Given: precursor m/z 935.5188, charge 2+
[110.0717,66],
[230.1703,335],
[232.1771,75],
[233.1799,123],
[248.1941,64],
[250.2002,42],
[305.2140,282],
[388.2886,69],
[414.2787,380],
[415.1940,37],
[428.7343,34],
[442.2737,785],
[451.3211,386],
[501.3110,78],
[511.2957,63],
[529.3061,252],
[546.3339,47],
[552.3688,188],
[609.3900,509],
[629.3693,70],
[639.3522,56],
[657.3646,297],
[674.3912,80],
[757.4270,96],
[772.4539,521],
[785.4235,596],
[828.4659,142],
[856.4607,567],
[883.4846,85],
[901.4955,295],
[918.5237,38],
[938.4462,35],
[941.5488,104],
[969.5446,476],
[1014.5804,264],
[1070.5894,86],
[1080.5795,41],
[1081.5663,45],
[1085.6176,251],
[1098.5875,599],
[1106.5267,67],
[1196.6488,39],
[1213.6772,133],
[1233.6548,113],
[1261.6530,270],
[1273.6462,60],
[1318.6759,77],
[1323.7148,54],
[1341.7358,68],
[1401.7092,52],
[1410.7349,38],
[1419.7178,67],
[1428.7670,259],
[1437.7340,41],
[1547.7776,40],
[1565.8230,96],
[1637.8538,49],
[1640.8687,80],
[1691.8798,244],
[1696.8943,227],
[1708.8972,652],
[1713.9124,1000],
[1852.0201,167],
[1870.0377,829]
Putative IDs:
  [TMTpro]-HSQQALEYGTK[TMTpro] (prob. 99%)
Molecular formula: C70[13C]14H134N18[15N]4O25
Calculated monoisotopic mass: 1869.0242 Da
Error: -0.6 ppm
Bonds covered: 10 of 10
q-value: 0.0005
Organism: Homo sapiens
Neutral mass: 1869.023 Da
Peptide ends: one end was not made by the enzyme
Identified fragments:
451.3211,y1
552.3688,y2
609.3900,y3
772.4539,y4
901.4955,y5
1014.5804,y6
1085.6176,y7
1213.6772,y8
1341.7358,y9
1428.7670,y10
442.2737,b1
529.3061,b2
657.3646,b3
785.4235,b4
856.4607,b5
428.7343,b5^2
969.5446,b6
1098.5875,b7
1261.6530,b8
1318.6759,b9
1419.7178,b10
883.4846,y5-18
1196.6488,y8-17
1323.7148,y9-18
511.2957,b2-18
639.3522,b3-18
1080.5795,b7-18
1081.5663,b7-17
1401.7092,b10-18
414.2787,a1
501.3110,a2
629.3693,a3
757.4270,a4
828.4659,a5
941.5488,a6
1070.5894,a7
1233.6548,a8
1870.0377,precursor
415.1940,SQQA internal
110.0717,Imm-H
305.2140,tag ion

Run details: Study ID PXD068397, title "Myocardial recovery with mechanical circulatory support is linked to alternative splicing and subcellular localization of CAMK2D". Species: Homo sapiens. Cleaved with trypsin. The data come from Q Exactive HF-X. Where isotope peaks gave a fragment's charge, it was converted to its singly charged m/z.